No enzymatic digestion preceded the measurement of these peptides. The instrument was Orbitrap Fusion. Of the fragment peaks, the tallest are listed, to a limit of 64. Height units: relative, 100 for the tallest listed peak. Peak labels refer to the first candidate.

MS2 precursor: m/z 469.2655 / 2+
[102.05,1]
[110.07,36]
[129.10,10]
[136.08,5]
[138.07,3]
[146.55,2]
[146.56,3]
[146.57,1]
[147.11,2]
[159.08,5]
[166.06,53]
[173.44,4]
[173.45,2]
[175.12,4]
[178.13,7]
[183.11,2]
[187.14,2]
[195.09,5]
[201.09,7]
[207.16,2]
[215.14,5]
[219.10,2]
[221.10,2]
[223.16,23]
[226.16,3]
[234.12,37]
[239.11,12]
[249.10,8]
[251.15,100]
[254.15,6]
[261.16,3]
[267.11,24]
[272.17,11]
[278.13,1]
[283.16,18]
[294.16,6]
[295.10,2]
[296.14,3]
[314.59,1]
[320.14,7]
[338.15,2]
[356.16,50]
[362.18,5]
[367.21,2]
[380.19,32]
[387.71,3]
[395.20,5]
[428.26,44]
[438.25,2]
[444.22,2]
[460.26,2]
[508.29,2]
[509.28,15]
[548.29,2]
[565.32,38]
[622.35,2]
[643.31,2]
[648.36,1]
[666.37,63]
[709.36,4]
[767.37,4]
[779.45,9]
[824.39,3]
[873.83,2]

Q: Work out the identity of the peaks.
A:
110.07  immonium H
159.08  b2
175.12  y1
254.15  b3-H2O
272.17  y2
278.13  internal THG-H2O
283.16  y5++
294.16  internal HGV
296.14  internal THG
395.20  internal THGV
428.26  y4
460.26  precursor-H2O++
548.29  y5-NH3
565.32  y5
779.45  y7

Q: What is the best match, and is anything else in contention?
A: GTITHGVPR
Confidence: very high

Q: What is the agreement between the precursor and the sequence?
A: Compared with the calculated m/z (469.2643), the error amounts to +2.5 ppm.

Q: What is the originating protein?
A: Copper-transporting ATPase 2 (ATP7B, P35670), residues 1030 to 1038.

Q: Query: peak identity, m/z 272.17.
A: Ion: y2. m/z: 272.17. Corresponds to the last 2 residues (PR), charge 1+.